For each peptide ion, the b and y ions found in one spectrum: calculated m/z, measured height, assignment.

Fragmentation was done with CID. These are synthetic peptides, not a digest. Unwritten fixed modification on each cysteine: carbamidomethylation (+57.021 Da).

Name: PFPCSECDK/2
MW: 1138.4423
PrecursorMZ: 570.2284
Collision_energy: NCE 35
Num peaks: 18
245.128 205 b2
262.140 2 y2
276.110 3 y4++
342.181 4 b3
399.641 5 y6++
422.170 14 y3
448.168 645 y7++
502.212 5 b4
521.702 62 y8++
551.213 24 y4
589.244 3 b5
638.245 21 y5
718.286 10 b6
798.276 20 y6
878.317 5 b7
895.328 999 y7
993.344 18 b8
1042.397 15 y8

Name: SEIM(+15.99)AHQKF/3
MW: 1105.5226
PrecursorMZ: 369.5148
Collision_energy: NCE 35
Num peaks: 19
166.086 8 y1
217.082 137 b2
280.153 2 y4++
294.181 4 y2
315.672 10 y5++
330.166 5 b3
343.152 3 b6++
389.189 63 y6++
407.182 1 b7++
422.240 7 y3
445.731 999 y7++
471.229 7 b8++
477.201 1 b4
510.253 56 y8++
548.238 1 b5
559.299 3 y4
630.336 10 y5
777.371 1 y6
813.356 1 b7

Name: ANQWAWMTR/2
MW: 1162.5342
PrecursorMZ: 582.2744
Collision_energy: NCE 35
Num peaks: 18
175.119 89 y1
186.087 62 b2
276.167 295 y2
297.147 46 y4++
314.146 191 b3
407.207 596 y3
489.734 720 y7++
500.225 421 b4
546.756 236 y8++
571.262 633 b5
593.286 977 y4
664.324 858 y5
757.342 456 b6
850.403 999 y6
888.382 273 b7
978.461 228 y7
989.430 131 b8
1092.504 3 y8

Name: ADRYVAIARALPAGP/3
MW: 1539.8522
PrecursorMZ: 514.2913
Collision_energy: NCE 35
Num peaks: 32
173.092 64 y2
187.071 1 b2
244.129 8 y3
303.156 2 b5++
338.674 1 b6++
341.182 467 y4
341.206 467 y7++
343.172 8 b3
376.724 2 y8++
395.216 7 b7++
430.735 2 b8++
433.266 15 y9++
454.266 19 y5
468.785 6 y10++
506.236 1 b4
508.785 19 b9++
525.303 6 y6
544.304 46 b10++
599.851 2 y12++
600.846 999 b11++
605.304 2 b5
649.372 19 b12++
676.341 4 b6
681.404 3 y7
684.891 582 b13++
713.402 914 b14++
735.415 1 y14++
752.441 7 y8
789.425 2 b7
860.462 1 b8
865.525 1 y9
936.562 1 y10

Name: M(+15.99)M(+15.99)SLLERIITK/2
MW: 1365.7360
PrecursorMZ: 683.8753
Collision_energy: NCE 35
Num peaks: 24
248.160 239 y2
295.078 244 b2
361.245 113 y3
380.240 27 y6++
382.110 56 b3
447.215 120 b7++
474.329 76 y4
493.324 54 y8++
495.194 116 b4
503.757 178 b8++
560.299 135 b9++
608.278 87 b5
610.823 999 b10++
630.430 483 y5
737.321 100 b6
759.472 181 y6
872.556 263 y7
893.422 77 b7
985.640 52 y8
1006.506 159 b8
1072.672 200 y9
1119.590 524 b9
1219.708 174 y10
1220.638 254 b10

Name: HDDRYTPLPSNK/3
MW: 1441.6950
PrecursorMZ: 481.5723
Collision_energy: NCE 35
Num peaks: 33
147.113 58 y1
184.564 14 b3++
223.124 33 y4++
253.093 213 b2
261.156 76 y2
262.614 110 b4++
328.192 71 y6++
344.146 68 b5++
348.188 48 y3
368.120 59 b3
378.716 7 y7++
394.670 476 b6++
443.196 137 b7++
445.241 706 y4
460.248 24 y8++
499.738 999 b8++
524.221 17 b4
538.298 141 y9++
548.265 152 b9++
558.325 50 y5
591.781 386 b10++
595.812 527 y10++
648.802 486 b11++
653.325 913 y11++
655.377 403 y6
687.284 25 b5
756.425 30 y7
788.332 190 b6
885.385 6 b7
919.488 24 y8
998.469 400 b8
1075.589 1 y9
1182.554 2 b10

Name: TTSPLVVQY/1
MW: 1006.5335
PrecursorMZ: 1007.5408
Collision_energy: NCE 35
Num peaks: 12
310.140 56 y2
387.187 4 b4
409.208 114 y3
500.271 30 b5
508.277 56 y4
599.340 357 b6
621.361 7 y5
698.408 412 b7
718.413 752 y6
805.445 265 y7
826.467 999 b8
906.493 3 y8

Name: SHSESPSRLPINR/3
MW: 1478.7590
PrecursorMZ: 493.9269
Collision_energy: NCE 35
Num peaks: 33
145.085 1 y2++
175.119 5 y1
221.090 1 b4++
225.098 156 b2
250.153 2 y4++
289.162 1 y2
306.695 1 y5++
312.130 11 b3
313.132 2 b6++
384.746 2 y6++
402.246 4 y3
428.262 2 y7++
434.699 11 b8++
441.173 10 b4
476.788 160 y8++
491.241 1 b9++
499.299 10 y4
520.304 93 y9++
528.205 4 b5
539.767 3 b10++
584.825 274 y10++
596.309 7 b11++
612.383 10 y5
625.258 1 b6
628.341 999 y11++
653.331 10 b12++
696.871 3 y12++
712.290 2 b7
768.484 1 y6
855.516 1 y7
868.391 1 b8
981.475 1 b9
1191.612 1 b11